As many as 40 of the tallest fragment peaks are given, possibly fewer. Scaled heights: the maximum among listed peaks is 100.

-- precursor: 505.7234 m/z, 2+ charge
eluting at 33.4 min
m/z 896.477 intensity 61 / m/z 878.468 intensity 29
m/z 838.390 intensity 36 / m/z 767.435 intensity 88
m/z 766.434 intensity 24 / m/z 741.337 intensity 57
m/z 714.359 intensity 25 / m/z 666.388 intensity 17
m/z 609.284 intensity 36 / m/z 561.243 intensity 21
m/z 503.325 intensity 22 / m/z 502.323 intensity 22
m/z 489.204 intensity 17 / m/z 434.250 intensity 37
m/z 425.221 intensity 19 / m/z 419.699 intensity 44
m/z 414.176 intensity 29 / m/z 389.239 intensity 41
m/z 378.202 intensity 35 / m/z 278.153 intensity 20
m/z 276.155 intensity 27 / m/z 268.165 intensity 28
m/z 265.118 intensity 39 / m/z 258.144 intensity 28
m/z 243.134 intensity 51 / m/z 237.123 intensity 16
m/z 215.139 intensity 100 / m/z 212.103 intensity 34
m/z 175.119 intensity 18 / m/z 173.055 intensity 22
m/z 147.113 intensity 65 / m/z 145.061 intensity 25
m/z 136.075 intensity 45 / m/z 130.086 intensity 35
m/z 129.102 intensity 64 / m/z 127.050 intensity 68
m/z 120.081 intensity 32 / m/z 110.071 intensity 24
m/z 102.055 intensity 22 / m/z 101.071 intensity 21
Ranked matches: {"GDPNW(+15.99)FMK": "likely, 70%"}
Measured neutral mass: 1009.432 Da
Ions assigned: 147.113: y1, 278.153: y2, 425.221: y3, 741.337: y5, 838.390: y6, 419.699: y6^2+, 173.055: b2, 129.102: y1-H2O, 130.086: y1-NH3, 609.284: y4-H2O, 145.061: a2, 414.176: internal PNW(+15.99), 561.243: internal PNW(+15.99)F, 120.081: imm F

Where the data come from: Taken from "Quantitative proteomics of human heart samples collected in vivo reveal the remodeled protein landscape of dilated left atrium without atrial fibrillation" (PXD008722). Sample species: Homo sapiens. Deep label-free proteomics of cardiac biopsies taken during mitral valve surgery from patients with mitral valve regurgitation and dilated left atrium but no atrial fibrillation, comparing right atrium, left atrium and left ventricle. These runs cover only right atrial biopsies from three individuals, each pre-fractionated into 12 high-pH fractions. The sample was digested using trypsin. Fragmentation was carried out by HCD, with Q Exactive as the instrument.